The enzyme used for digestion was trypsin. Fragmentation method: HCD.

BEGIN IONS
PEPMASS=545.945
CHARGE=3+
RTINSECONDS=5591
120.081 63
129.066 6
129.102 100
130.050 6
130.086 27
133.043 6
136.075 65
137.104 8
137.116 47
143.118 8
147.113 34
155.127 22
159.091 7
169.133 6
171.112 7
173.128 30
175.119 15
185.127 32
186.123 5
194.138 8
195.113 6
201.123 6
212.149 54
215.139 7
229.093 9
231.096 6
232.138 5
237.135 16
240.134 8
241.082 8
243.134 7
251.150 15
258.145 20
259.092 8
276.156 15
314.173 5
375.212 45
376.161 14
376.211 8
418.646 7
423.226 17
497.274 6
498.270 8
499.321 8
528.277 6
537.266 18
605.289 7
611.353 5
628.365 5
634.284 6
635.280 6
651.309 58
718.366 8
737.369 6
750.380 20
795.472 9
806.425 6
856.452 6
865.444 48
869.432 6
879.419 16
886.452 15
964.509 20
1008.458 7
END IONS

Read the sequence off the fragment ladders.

The precursor has m/z 545.945 and charge 3+, which gives a neutral mass of 1634.813 Da.

y series, C-terminal residue first, counted from water plus a proton (19.018):
y1 147.113: +128.095 = K
y2 276.156: +129.043 = maybe E
y3 423.226: +147.070 = F
y4 537.266: +114.040 = N
y5 651.309: +114.043 = N
y6 750.380: +99.071 = V
y7 879.419: +129.039 = E
y8 1008.458: +129.039 = E
How far from the last y ion to MH+? 627.36 = a gap, not read here

b ions, from the N-terminus, starting at a proton (1.007):
b? 499.321: +498.314 = a gap, not read here
b? 628.365: +129.044 = E
b? 886.452: +258.087 = maybe E + E

That gives <498.314>EEEVNNF<129.043>K; these steps do not settle the rest.

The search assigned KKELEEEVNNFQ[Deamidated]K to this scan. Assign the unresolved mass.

KKEL accounts for the 498.314 gap (calc. 498.317).
Q[Deamidated] accounts for the 129.043 gap (calc. 129.043).
Peptide mass: 1634.815 Da (calculated).

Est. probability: 99%
Fragment matches: 120.081 = immonium F; 129.102 = b2++; 130.086 = y1-NH3; 147.113 = y1; 258.145 = y2-H2O; 276.156 = y2; 376.161 = int(NNF); 423.226 = y3; 499.321 = b4; 537.266 = y4; 628.365 = b5; 634.284 = y5-NH3; 651.309 = y5; 750.380 = y6; 869.432 = b7-NH3; 879.419 = y7; 886.452 = b7; 1008.458 = y8